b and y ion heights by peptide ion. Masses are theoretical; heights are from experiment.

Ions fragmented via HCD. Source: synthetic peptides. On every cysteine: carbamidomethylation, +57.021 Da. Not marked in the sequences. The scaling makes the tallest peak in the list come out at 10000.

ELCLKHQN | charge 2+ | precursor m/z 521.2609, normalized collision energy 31
133.0608	4866 <y1>
243.1339	2408 <b2>
261.1194	3535 <y2>
391.2049	1589 <b6++>
398.1783	8140 <y3>
400.1976	9189 <y6++>
403.1646	2585 <b3>
455.2342	5195 <b7++>
456.7396	4177 <y7++>
516.2487	314 <b4>
526.2732	5298 <y4>
639.3573	5562 <y5>
781.4025	1128 <b6>
799.3879	10000 <y6>
909.4611	421 <b7>

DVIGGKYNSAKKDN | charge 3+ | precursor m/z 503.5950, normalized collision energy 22
133.0608	108 <y1>
215.1026	3081 <b2>
288.1610	35 <y5++>
328.1867	728 <b3>
331.6770	46 <y6++>
376.1827	71 <y3>
385.2082	103 <b4>
424.2191	26 <b8++>
470.2302	101 <y8++>
534.2776	156 <y9++>
562.7884	786 <y10++>
575.3148	96 <y5>
591.2991	8115 <y11++>
647.8411	10000 <y12++>
662.3468	70 <y6>
688.8621	158 <b13++>
939.4531	42 <y8>

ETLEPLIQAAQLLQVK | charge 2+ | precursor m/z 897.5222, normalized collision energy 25
147.1128	446 <y1>
231.0975	579 <b2>
246.1812	742 <y2>
344.1816	1306 <b3>
374.2398	1219 <y3>
473.2242	3142 <b4>
487.3239	817 <y4>
499.8033	44 <y9++>
556.3453	120 <y10++>
570.2770	180 <b5>
600.4079	580 <y5>
661.4138	10000 <y12++>
683.3610	743 <b6>
725.9351	850 <y13++>
728.4665	673 <y6>
782.4771	278 <y14++>
796.4451	1401 <b7>
799.5036	1327 <y7>
833.0009	33 <y15++>
870.5407	2054 <y8>
924.5037	454 <b8>
995.5408	345 <b9>
998.5993	3982 <y9>
1066.5779	174 <b10>
1111.6833	1494 <y10>
1194.6365	124 <b11>
1224.7675	407 <y11>
1307.7206	233 <b12>
1321.8202	8726 <y12>
1420.8046	234 <b13>
1450.8628	659 <y13>
1548.8632	106 <b14>
1563.9469	116 <y14>
1647.9316	97 <b15>

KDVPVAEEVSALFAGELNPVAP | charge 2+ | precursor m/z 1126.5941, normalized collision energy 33
116.0706	3220 <y1>
187.1077	10000 <y2>
244.1292	2074 <b2>
286.1761	7720 <y3>
343.1976	7368 <b3>
383.2289	9883 <y4>
539.3188	4734 <b5>
563.2930	3137 <b11++>
610.3559	4873 <y6>
619.8350	3787 <b12++>
693.3692	3040 <b13++>
728.8878	2083 <b14++>
739.3985	2443 <y7>
757.3985	3186 <b15++>
821.9198	1886 <b16++>
868.4411	4087 <b8>
967.5095	5713 <b9>
1054.5415	1992 <b10>
1125.5786	7319 <b11>
1238.6627	7979 <b12>
1456.7682	2174 <b14>

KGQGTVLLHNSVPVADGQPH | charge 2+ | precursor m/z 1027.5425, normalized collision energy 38
156.0768	7124 <y1>
186.1237	170 <b2>
253.1295	10000 <y2>
314.1823	322 <b3>
438.2096	1771 <y4>
472.2514	335 <b5>
524.7985	257 <b10++>
553.2365	476 <y5>
571.3198	705 <b6>
617.8488	217 <b12++>
624.2736	621 <y6>
666.3751	334 <b13++>
684.4039	812 <b7>
797.4880	1040 <b8>
820.3948	1843 <y8>
934.5469	1005 <b9>
1048.5898	594 <b10>
1135.6218	603 <b11>
1234.6902	1382 <b12>
1257.5970	252 <y12>
1616.8755	241 <b16>

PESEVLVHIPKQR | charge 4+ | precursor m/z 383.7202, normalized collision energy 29
175.1190	536 <y1>
227.1026	1599 <b2>
260.1609	383 <y6+++>
264.6663	384 <y4++>
293.1837	468 <y7+++>
303.1775	899 <y2>
314.1347	1222 <b3>
321.2083	324 <y5++>
330.8784	714 <y8+++>
363.9012	106 <y9+++>
389.7378	5176 <y6++>
431.2725	353 <y3>
435.9261	132 <y11+++>
439.2720	5503 <y7++>
443.1772	5244 <b4>
446.2322	339 <b8++>
495.8140	4443 <y8++>
502.7742	80 <b9++>
528.3253	10000 <y4>
542.2457	2278 <b5>
545.3482	771 <y9++>
609.8695	213 <y10++>
641.4093	2520 <y5>
653.3855	112 <y11++>
655.3297	481 <b6>
754.3981	91 <b7>
778.4683	700 <y6>
877.5366	92 <y7>
891.4570	51 <b8>

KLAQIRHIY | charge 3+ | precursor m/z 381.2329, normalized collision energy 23
182.0812	5728 <y1>
295.1652	1561 <y2>
313.2234	212 <b3>
355.7372	178 <b6++>
415.2376	500 <y6++>
424.2667	6958 <b7++>
432.2242	127 <y3>
450.7561	3948 <y7++>
480.8087	4470 <b8++>
507.2982	10000 <y8++>
588.3253	462 <y4>
701.4093	387 <y5>
710.4672	172 <b6>
829.4679	347 <y6>
847.5261	329 <b7>

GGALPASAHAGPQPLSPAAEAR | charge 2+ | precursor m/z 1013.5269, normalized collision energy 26
175.1190	889 <y1>
186.0873	866 <b3>
246.1561	1520 <y2>
299.1714	540 <b4>
396.2242	338 <b5>
597.3173	323 <y12++>
614.3256	2208 <y6>
625.3304	1089 <b8>
701.3577	2925 <y7>
701.3653	2925 <y14++>
736.8839	716 <y15++>
762.3893	2612 <b9>
780.3999	927 <y16++>
833.4265	4543 <b10>
864.4448	10000 <y18++>
890.4479	1973 <b11>
911.4945	2627 <y9>
920.9869	481 <y19++>
1039.5531	349 <y10>
1115.5592	1805 <b13>
1136.6058	1820 <y11>
1193.6273	5957 <y12>
1264.6644	4246 <y13>
1325.6960	839 <b15>
1401.7234	2341 <y14>
1412.7281	869 <b16>
1472.7605	653 <y15>
1559.7925	637 <y16>
1727.8823	1224 <y18>
1780.8977	480 <b20>

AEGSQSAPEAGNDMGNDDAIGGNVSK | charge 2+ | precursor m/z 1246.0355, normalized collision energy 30
201.0870	1108 <b2>
234.1448	2642 <y2>
333.2133	887 <y3>
447.2562	903 <y4>
504.2776	1396 <y5>
561.2991	10000 <y6>
631.2682	2620 <b7>
674.3832	2866 <y7>
745.4203	3320 <y8>
860.4472	1318 <y9>
930.9051	4685 <y19++>
966.4236	1203 <y20++>
975.4742	1174 <y10>
1146.5386	3328 <y12>
1277.5791	2469 <y13>
1634.7075	1125 <y17>
1860.8029	2472 <y19>